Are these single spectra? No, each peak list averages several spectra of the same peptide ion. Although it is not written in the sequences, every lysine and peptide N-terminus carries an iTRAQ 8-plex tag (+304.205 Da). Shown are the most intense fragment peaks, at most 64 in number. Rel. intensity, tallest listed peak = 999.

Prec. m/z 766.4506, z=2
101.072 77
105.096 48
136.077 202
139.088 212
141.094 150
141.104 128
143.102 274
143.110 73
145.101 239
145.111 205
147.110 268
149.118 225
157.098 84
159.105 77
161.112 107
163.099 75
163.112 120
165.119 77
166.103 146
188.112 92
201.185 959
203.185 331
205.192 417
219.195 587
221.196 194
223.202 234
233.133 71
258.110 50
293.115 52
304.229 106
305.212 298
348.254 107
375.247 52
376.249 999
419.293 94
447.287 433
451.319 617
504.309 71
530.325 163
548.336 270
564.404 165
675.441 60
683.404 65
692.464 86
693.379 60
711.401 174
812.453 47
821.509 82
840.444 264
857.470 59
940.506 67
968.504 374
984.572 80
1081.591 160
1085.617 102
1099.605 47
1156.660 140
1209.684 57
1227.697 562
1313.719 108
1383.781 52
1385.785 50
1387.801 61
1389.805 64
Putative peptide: AATYEQIK, secure
Modifications: only the fixed ones; Monoisotopic mass: 1530.8867 Da; Protein: Glyceraldehyde-3-phosphate dehydrogenase A (gapA, P0A9B2); Taxon: Escherichia coli
Fragment ions: 101.072 (imm(Q)), 136.077 (imm(Y)), 305.212 (cleaved tag), 348.254 (a1), 376.249 (b1), 419.293 (a2), 447.287 (b2), 451.319 (y1), 530.325 (b3-H2O), 548.336 (b3), 564.404 (y2), 675.441 (y3-NH3), 683.404 (a4), 692.464 (y3), 711.401 (b4), 812.453 (a5), 821.509 (y4), 840.444 (b5), 940.506 (a6), 968.504 (b6), 984.572 (y5), 1081.591 (b7), 1085.617 (y6), 1156.660 (y7)

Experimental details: The biological source of the sample is Escherichia coli. Fragmentation was done with HCD.